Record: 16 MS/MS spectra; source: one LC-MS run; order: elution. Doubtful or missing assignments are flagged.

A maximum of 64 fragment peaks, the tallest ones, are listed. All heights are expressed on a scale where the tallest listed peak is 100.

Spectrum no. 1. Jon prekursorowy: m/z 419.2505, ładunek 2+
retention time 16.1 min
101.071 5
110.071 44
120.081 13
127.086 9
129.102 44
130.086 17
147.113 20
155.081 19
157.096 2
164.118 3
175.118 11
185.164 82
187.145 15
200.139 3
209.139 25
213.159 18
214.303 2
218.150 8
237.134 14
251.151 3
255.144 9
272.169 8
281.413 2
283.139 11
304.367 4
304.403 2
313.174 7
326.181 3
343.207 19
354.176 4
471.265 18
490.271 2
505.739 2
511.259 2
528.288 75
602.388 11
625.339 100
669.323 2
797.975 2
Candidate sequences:
#1 LVPGQAPR, probability 98%
Chemical formula: C37H64N12O10; Monoisotopic mass: 836.4868 Da; Error: -0.5 ppm; Backbone bonds with an ion: 6 of 7
Ion assignments: 101.071 [imm(Q)], 127.086 [int(PG-CO)], 155.081 [int(PG)], 175.118 [y1], 185.164 [a2], 213.159 [b2], 255.144 [y2-NH3], 272.169 [y2], 283.139 [int(PGQ)], 313.174 [y6^2], 326.181 [y3-NH3], 343.207 [y3], 354.176 [int(PGQA)], 471.265 [y4], 511.259 [y5-NH3], 528.288 [y5], 625.339 [y6]

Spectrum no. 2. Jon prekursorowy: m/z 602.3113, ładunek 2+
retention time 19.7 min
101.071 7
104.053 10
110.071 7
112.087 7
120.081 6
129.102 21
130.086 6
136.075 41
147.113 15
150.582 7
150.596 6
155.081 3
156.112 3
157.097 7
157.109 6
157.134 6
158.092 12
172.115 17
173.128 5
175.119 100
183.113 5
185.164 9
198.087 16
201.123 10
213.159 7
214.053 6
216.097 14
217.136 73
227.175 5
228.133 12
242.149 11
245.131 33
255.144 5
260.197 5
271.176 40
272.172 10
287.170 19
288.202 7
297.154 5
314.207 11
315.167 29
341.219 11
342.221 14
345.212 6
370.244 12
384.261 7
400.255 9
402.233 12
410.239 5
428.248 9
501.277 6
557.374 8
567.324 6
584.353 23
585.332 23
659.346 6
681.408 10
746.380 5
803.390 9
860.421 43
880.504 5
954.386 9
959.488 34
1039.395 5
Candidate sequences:
#1 MIVGGSSASAAPR, probability 99%
Chemical formula: C49H86N16O17S; Monoisotopic mass: 1202.6078 Da; Error: +0.2 ppm; Backbone bonds with an ion: 7 of 12
Ion assignments: 104.053 [imm(M)], 112.087 [imm(R-NH3)], 157.109 [y1-H2O], 158.092 [y1-NH3], 175.119 [y1], 217.136 [a2], 245.131 [b2], 255.144 [y2-NH3], 272.172 [y2], 501.277 [y5], 659.346 [y7], 746.380 [y8], 860.421 [y10], 959.488 [y11]

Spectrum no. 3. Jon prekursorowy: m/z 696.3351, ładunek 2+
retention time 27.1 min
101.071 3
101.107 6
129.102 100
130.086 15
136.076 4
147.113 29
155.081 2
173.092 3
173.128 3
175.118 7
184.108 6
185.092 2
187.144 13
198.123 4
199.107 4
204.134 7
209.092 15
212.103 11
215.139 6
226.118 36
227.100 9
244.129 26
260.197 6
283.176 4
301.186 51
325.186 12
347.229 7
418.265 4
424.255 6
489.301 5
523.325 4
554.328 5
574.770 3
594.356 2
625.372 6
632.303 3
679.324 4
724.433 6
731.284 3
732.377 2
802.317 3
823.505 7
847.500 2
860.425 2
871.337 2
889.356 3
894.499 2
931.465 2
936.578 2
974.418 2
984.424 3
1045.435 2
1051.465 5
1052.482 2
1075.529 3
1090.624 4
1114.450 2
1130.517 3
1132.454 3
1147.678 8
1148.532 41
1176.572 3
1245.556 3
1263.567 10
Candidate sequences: unknown
Several fragments fit a peptide of similar m/z: DKPNIVVAGPVPGK [z=2] - 147.113 [y1], 204.134 [y2], 244.129 [b2], 301.186 [y3], 554.328 [y6], 724.433 [y8], 823.505 [y9], 894.499 [b9], 1090.624 [b11], 1147.678 [y12]

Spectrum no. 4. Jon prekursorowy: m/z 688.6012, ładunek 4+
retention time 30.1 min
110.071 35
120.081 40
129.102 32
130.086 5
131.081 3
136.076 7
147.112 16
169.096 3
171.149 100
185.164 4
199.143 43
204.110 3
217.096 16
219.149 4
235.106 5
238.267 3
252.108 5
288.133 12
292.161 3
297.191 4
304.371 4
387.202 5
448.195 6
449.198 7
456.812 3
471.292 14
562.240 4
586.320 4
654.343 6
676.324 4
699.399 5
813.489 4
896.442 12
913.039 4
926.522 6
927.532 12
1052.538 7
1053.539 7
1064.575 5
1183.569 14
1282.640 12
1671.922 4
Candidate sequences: no reliable match
Several fragments fit a peptide of similar m/z: FYHNIIDGPAVK [z=2] - 147.112 [y1], 448.195 [b3], 471.292 [y5], 562.240 [b4], 586.320 [y6], 699.399 [y7]

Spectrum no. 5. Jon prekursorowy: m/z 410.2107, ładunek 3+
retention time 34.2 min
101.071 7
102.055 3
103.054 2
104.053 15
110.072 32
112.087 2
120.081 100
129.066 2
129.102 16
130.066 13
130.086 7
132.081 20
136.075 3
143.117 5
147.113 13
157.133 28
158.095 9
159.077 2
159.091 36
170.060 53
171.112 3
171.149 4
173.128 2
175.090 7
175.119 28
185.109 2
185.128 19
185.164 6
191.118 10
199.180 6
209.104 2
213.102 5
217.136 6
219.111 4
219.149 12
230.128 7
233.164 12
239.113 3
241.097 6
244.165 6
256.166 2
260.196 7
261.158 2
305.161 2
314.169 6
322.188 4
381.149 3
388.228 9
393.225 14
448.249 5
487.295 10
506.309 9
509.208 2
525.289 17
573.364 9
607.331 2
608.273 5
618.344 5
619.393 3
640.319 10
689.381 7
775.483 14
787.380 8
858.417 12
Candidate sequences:
#1 WALAFDHNVR, probability 90%
Chemical formula: C57H81N17O14; Monoisotopic mass: 1227.6149 Da; Error: -3.8 ppm; Backbone bonds with an ion: 6 of 9
Ion assignments: 110.072 [imm(H)], 112.087 [imm(R-NH3)], 120.081 [imm(F)], 158.095 [y1-NH3], 159.091 [imm(W)], 175.119 [y1], 230.128 [a2], 256.166 [int(ALA)], 388.228 [y3], 525.289 [y4], 640.319 [y5], 787.380 [y6], 858.417 [y7]

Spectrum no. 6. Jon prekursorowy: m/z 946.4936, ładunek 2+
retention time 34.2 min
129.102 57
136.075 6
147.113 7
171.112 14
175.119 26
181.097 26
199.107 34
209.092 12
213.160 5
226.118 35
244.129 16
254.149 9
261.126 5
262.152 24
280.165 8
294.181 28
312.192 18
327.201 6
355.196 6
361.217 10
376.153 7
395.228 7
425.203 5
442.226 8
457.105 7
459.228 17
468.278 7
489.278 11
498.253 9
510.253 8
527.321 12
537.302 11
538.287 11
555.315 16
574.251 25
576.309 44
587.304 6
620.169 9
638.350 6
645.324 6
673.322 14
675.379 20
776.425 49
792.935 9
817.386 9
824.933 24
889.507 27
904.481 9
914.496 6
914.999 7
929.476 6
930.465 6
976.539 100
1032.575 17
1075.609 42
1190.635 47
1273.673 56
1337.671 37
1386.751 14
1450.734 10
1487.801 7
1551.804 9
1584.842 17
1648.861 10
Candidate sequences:
#1 DKPTIM(+15.99)DVSLTVSQVSR, probability 99%
Chemical formula: C79H138N22O29S; Monoisotopic mass: 1890.9721 Da; Error: +0.3 ppm; Backbone bonds with an ion: 15 of 16
Ion assignments: 171.112 [int(PT-CO)], 175.119 [y1], 181.097 [int(PT-H2O)], 199.107 [int(PT)], 226.118 [b2-H2O], 244.129 [b2], 261.126 [int(IM(+15.99))], 262.152 [y2], 294.181 [int(PTI-H2O)], 312.192 [int(PTI)], 327.201 [int(KPT)], 361.217 [y3], 376.153 [int(IM(+15.99)D)], 425.203 [b4-NH3], 442.226 [b4], 459.228 [int(PTIM(+15.99))], 489.278 [y4], 527.321 [a5], 537.302 [b5-H2O], 538.287 [b5-NH3], 555.315 [b5], 574.251 [int(PTIM(+15.99)D)], 576.309 [y5], 587.304 [y11-NH3^2], 638.350 [b6-CH4SO], 673.322 [int(PTIM(+15.99)DV)], 675.379 [y6], 776.425 [y7], 792.935 [y15-CH4SO^2], 817.386 [b7], 824.933 [y15^2], 889.507 [y8], 914.496 [p-CH4SO^2], 914.999 [p-CH4SO^2 iso1], 976.539 [y9], 1075.609 [y10], 1190.635 [y11], 1273.673 [y12-CH4SO], 1337.671 [y12], 1386.751 [y13-CH4SO], 1450.734 [y13], 1487.801 [y14-CH4SO], 1551.804 [y14], 1648.861 [y15]

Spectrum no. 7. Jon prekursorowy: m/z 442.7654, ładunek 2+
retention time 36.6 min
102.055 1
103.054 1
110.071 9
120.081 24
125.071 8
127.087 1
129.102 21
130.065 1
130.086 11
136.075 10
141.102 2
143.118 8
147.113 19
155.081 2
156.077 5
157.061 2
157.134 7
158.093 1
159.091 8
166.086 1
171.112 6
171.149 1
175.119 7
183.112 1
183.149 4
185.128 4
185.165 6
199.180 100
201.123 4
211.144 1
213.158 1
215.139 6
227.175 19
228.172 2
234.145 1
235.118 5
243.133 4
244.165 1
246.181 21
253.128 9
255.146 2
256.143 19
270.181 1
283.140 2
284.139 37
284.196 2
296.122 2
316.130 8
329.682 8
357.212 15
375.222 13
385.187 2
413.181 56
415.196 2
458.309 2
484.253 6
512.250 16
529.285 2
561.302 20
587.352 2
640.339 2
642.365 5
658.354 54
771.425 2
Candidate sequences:
#1 LLPWEVK, probability 95%
Chemical formula: C44H69N9O10; Monoisotopic mass: 883.5167 Da; Error: -0.6 ppm; Backbone bonds with an ion: 5 of 6
Ion assignments: 102.055 [imm(E)], 129.102 [y1-H2O], 130.086 [y1-NH3], 147.113 [y1], 159.091 [imm(W)], 183.149 [int(LP-CO)], 199.180 [a2], 211.144 [int(LP)], 227.175 [b2], 228.172 [y2-H2O], 246.181 [y2], 256.143 [int(PW-CO)], 284.139 [int(PW)], 316.130 [int(WE)], 329.682 [y5^2], 357.212 [y3-H2O], 375.222 [y3], 413.181 [int(PWE)], 415.196 [int(WEV)], 512.250 [int(PWEV)], 561.302 [y4], 640.339 [y5-H2O], 658.354 [y5]

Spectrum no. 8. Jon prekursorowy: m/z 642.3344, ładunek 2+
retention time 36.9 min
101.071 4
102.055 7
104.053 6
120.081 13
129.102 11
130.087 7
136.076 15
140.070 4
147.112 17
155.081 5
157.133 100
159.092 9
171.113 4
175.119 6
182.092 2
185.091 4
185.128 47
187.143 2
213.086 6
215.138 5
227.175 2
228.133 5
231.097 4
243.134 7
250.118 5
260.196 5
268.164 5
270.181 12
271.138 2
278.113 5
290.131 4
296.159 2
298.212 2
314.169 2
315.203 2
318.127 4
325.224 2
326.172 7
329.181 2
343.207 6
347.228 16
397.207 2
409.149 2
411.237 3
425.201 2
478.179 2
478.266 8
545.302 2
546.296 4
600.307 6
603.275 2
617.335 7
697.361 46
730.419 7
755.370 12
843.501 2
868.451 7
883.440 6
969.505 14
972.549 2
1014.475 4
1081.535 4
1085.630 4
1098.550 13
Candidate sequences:
#1 LGVMWPGAEPAR, probability 85%
Chemical formula: C58H90N16O15S; Monoisotopic mass: 1282.6492 Da; Error: +3.9 ppm; Backbone bonds with an ion: 7 of 11
Ion assignments: 102.055 [imm(E)], 104.053 [imm(M)], 159.092 [imm(W)], 171.113 [b2], 175.119 [y1], 270.181 [b3], 343.207 [y3], 600.307 [y6], 697.361 [y7], 883.440 [y8], 1014.475 [y9]

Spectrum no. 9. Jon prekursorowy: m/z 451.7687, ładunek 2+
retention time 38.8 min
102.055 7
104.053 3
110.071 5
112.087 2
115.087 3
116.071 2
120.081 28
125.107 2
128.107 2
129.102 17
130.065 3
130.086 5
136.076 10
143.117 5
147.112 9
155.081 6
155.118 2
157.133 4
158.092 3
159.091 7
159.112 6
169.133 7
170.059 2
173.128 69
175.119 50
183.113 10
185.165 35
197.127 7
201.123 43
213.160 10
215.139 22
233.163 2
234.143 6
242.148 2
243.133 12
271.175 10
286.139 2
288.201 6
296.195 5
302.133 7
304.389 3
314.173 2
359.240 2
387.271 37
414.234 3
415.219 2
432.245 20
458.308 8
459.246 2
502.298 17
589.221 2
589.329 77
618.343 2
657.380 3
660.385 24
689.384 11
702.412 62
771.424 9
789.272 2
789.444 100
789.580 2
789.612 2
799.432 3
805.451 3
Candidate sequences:
#1 ISISDVLR, probability 99%
Chemical formula: C39H71N11O13; Monoisotopic mass: 901.5233 Da; Error: -0.5 ppm; Backbone bonds with an ion: 7 of 7
Ion assignments: 112.087 [imm(R-NH3)], 158.092 [y1-NH3], 173.128 [a2], 175.119 [y1], 183.113 [b2-H2O], 185.165 [int(VL-CO)], 201.123 [b2], 213.160 [int(VL)], 271.175 [y2-NH3], 288.201 [y2], 296.195 [b3-H2O], 302.133 [int(SDV)], 387.271 [y3], 415.219 [int(ISDV)], 502.298 [y4], 589.329 [y5], 702.412 [y6], 789.444 [y7]

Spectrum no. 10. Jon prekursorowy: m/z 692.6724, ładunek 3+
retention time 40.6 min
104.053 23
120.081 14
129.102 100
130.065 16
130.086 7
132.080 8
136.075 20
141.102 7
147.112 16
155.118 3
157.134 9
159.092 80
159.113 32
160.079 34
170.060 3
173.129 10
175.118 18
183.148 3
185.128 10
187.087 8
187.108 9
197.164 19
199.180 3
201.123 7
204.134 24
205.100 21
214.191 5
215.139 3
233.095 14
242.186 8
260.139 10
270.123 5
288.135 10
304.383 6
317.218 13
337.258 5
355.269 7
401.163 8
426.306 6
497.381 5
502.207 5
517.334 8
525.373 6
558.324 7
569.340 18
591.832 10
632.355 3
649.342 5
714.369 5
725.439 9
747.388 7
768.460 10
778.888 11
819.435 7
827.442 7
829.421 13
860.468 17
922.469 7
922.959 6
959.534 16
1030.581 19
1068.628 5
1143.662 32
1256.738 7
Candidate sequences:
#1 MTWTMQDITQDRPPLSR, probability 99%
Chemical formula: C88H142N26O28S2; Monoisotopic mass: 2074.9928 Da; Error: +1.2 ppm; Backbone bonds with an ion: 8 of 16
Ion assignments: 104.053 [imm(M)], 159.092 [imm(W)], 175.118 [y1], 205.100 [a2], 233.095 [b2], 401.163 [b3-H2O], 502.207 [b4-H2O], 569.340 [y5], 591.832 [y10^2], 649.342 [y11^2], 725.439 [y6], 778.888 [y13^2], 829.421 [y14^2]

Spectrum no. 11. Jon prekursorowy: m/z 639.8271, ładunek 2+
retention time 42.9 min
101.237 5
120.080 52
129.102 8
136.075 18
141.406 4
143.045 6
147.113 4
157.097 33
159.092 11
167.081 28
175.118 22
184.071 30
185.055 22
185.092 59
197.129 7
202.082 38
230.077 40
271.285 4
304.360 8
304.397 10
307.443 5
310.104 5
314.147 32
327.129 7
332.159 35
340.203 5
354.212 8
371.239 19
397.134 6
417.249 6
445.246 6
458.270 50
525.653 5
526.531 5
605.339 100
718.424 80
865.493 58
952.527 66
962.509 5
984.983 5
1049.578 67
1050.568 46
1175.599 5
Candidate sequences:
#1 NDPSFLFSPVR, probability 99%
Chemical formula: C59H87N15O17; Monoisotopic mass: 1277.6404 Da; Error: -0.6 ppm; Backbone bonds with an ion: 8 of 10
Ion assignments: 120.080 [imm(F)], 157.097 [int(PS-CO)], 167.081 [int(PS-H2O)], 175.118 [y1], 185.092 [int(PS)], 197.129 [int(PV)], 202.082 [a2], 230.077 [b2], 310.104 [b3-NH3], 314.147 [int(PSF-H2O)], 327.129 [b3], 332.159 [int(PSF)], 354.212 [y3-NH3], 371.239 [y3], 397.134 [b4-NH3], 445.246 [int(PSFL)], 458.270 [y4], 605.339 [y5], 718.424 [y6], 865.493 [y7], 952.527 [y8], 1049.578 [y9]

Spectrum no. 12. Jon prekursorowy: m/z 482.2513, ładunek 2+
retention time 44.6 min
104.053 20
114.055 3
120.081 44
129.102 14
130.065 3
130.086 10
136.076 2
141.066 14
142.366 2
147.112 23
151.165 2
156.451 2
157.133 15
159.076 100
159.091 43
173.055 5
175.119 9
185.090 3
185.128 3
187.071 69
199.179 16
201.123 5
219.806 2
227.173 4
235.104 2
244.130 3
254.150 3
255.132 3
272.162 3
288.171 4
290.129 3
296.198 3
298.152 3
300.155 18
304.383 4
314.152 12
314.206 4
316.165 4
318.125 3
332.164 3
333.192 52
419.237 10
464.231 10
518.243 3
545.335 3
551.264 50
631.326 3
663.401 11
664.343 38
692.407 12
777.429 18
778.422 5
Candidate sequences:
#1 DALLSMWK, probability 95%
Chemical formula: C44H70N10O12S; Monoisotopic mass: 962.4895 Da; Error: -1.5 ppm; Backbone bonds with an ion: 6 of 7
Ion assignments: 104.053 [imm(M)], 129.102 [y1-H2O], 130.086 [y1-NH3], 147.112 [y1], 157.133 [int(AL-CO)], 159.076 [a2], 159.091 [imm(W)], 185.128 [int(AL)], 187.071 [b2], 199.179 [int(LL-CO)], 201.123 [int(LS)], 227.173 [int(LL)], 272.162 [a3], 290.129 [int(MW-CO)], 296.198 [int(LLS-H2O)], 300.155 [b3], 314.152 [int(LSM-H2O)], 314.206 [int(LLS)], 316.165 [y2-NH3], 318.125 [int(MW)], 332.164 [int(LSM)], 333.192 [y2], 464.231 [y3], 518.243 [int(LSMW)], 551.264 [y4], 664.343 [y5], 777.429 [y6]

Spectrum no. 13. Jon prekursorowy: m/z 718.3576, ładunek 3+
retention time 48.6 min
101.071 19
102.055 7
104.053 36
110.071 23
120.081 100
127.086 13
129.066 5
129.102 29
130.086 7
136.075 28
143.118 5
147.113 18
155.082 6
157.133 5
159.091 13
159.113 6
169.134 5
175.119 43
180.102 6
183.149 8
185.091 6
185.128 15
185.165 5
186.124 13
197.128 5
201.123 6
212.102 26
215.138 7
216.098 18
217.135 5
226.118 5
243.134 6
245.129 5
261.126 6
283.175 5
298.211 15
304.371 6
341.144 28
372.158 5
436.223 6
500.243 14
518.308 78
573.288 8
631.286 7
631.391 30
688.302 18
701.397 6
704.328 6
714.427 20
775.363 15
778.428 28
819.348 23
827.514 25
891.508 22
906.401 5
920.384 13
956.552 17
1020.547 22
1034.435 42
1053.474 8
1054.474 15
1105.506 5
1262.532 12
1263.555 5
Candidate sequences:
#1 VREDMGMTNVELM(+15.99)IPFVR, probability 99%
Chemical formula: C92H153N25O28S3; Monoisotopic mass: 2152.0479 Da; Error: +1.4 ppm; Backbone bonds with an ion: 12 of 17
Ion assignments: 102.055 [imm(E)], 104.053 [imm(M)], 120.081 [b2-NH3^2], 175.119 [y1], 215.138 [int(EL-CO)], 216.098 [int(TN)], 243.134 [int(EL)], 245.129 [int(PF)], 261.126 [int(LM(+15.99))], 500.243 [b4], 518.308 [y4], 631.286 [b5], 631.391 [y5], 688.302 [b6], 714.427 [y6-CH4SO], 778.428 [y6], 819.348 [b7], 827.514 [y7-CH4SO], 891.508 [y7], 920.384 [b8], 956.552 [y8-CH4SO], 1020.547 [y8], 1034.435 [b9], 1262.532 [b11]

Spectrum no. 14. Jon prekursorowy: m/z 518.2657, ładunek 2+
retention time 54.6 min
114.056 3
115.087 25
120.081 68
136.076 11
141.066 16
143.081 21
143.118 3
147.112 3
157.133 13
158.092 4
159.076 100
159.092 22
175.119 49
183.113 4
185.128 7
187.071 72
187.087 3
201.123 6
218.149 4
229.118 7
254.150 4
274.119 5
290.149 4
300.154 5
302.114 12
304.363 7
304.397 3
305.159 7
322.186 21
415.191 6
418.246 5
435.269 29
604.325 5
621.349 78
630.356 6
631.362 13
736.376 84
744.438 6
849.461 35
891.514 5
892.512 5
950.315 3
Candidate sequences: no confident match

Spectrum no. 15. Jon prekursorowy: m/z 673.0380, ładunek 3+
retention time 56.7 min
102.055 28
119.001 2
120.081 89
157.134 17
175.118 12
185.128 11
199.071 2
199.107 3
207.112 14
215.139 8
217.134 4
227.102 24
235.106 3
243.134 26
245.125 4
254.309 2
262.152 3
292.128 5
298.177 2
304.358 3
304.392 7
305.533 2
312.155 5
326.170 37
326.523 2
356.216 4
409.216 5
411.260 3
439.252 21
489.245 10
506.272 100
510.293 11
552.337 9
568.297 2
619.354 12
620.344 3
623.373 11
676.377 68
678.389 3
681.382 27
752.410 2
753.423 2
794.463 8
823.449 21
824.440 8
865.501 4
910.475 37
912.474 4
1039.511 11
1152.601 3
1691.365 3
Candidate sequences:
#1 LAPEVILELESFGLPFSR, probability 99%
Chemical formula: C95H149N21O27; Monoisotopic mass: 2016.0932 Da; Error: -0.5 ppm; Backbone bonds with an ion: 13 of 17
Ion assignments: 102.055 [imm(E)], 120.081 [imm(F)], 157.134 [a2], 175.118 [y1], 185.128 [b2], 199.107 [int(PE-CO)], 207.112 [int(SF-CO)], 215.139 [int(LE-CO)], 227.102 [int(PE)], 235.106 [int(SF)], 243.134 [int(LE)], 245.125 [y2-NH3], 262.152 [y2], 292.128 [int(SFG)], 326.170 [int(PEV)], 356.216 [int(ILE)], 409.216 [y3], 439.252 [int(PEVI)], 489.245 [y4-NH3], 506.272 [y4], 510.293 [b5], 552.337 [int(PEVIL)], 568.297 [y10-NH3^2], 619.354 [y5], 623.373 [b6], 676.377 [y6], 681.382 [int(PEVILE)], 823.449 [y7], 865.501 [b8], 910.475 [y8], 1039.511 [y9], 1152.601 [y10]

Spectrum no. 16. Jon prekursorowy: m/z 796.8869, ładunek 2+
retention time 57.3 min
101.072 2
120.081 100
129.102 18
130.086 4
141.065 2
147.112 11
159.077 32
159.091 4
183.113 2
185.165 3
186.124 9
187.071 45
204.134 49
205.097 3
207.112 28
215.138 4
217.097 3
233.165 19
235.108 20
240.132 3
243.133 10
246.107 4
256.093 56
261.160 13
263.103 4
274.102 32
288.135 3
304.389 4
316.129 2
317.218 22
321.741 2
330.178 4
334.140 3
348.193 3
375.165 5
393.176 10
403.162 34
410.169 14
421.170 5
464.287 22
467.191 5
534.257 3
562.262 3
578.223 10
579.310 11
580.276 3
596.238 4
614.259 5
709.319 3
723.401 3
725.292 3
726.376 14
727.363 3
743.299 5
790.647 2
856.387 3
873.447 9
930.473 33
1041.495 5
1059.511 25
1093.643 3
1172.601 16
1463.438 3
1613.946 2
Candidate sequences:
#1 DASFLEGFFDFIGK, probability 99%
Chemical formula: C77H105N15O22; Monoisotopic mass: 1591.7559 Da; Error: +2.1 ppm; Backbone bonds with an ion: 12 of 13
Ion assignments: 120.081 [imm(F)], 129.102 [y1-H2O], 130.086 [y1-NH3], 147.112 [y1], 159.077 [a2], 186.124 [y2-H2O], 187.071 [b2], 204.134 [y2], 205.097 [int(GF)], 207.112 [int(SF-CO)], 215.138 [int(LE-CO)], 217.097 [int(SF-H2O)], 233.165 [int(FL-CO)], 235.108 [int(SF)], 243.133 [int(LE)], 246.107 [a3], 256.093 [b3-H2O], 261.160 [int(FL)], 263.103 [int(FD)], 274.102 [b3], 316.129 [int(EGF-H2O)], 317.218 [y3], 330.178 [int(SFL-H2O)], 334.140 [int(EGF)], 348.193 [int(SFL)], 393.176 [a4], 403.162 [b4-H2O], 410.169 [int(FFD)], 421.170 [b4], 464.287 [y4], 467.191 [int(GFFD)], 534.257 [b5], 579.310 [y5], 726.376 [y6], 873.447 [y7], 930.473 [y8], 1041.495 [y9-H2O], 1059.511 [y9], 1172.601 [y10]

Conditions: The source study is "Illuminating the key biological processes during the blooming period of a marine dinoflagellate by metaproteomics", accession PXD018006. The sample derives from Prorocentrum donghaiense. Sample conditions: material: cells (field phytoplankton); setting: coastal sea, dinoflagellate bloom area; extract: tryptic peptides, high-pH reversed-phase fraction. Proteins were subjected to digestion with trypsin. Acquisition: HCD on Q Exactive HF.